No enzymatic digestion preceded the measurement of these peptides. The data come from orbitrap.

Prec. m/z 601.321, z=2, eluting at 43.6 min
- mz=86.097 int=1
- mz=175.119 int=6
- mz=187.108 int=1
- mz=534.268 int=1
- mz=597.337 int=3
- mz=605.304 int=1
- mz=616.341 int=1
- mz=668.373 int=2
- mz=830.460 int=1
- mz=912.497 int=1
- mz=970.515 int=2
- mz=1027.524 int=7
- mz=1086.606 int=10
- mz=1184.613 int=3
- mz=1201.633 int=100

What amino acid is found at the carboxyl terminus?
It is arginine (R).

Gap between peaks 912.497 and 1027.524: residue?
Measured gap 115.027 versus residue mass 115.027: a match to aspartate (D).

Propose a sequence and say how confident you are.
DVYRAPPIDR
Certainty: 99%

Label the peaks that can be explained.
86.097 → imm(L/I)
175.119 → y1
187.108 → a2
534.268 → b4
597.337 → y5
605.304 → b5
668.373 → y6
912.497 → b8
970.515 → y8-NH3
1027.524 → b9
1086.606 → y9
1201.633 → prec

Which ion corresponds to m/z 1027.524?
Peak at m/z 1027.524, assigned b9: the first 9 residues (DVYRAPPID), charge 1+.

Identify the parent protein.
Eukaryotic translation initiation factor 4B (EIF4B, P23588), residues 61 to 70.

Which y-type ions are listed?
y1, y5, y6 and y9.

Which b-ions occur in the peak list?
b4, b5, b8 and b9.